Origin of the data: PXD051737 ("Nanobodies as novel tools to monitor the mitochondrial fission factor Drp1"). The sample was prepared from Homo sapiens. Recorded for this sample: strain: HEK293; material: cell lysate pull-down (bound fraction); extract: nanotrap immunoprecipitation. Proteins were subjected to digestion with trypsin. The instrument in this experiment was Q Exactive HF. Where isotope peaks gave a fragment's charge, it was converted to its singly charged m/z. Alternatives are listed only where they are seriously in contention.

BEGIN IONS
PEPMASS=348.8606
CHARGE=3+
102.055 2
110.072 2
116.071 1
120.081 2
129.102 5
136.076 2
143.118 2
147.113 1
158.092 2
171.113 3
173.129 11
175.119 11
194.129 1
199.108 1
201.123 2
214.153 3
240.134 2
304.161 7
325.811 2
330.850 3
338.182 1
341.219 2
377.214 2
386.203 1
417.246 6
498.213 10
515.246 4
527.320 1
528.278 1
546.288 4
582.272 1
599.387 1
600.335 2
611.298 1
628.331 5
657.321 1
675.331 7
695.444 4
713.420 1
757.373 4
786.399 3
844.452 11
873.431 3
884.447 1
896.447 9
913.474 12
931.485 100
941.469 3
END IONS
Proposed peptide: unknown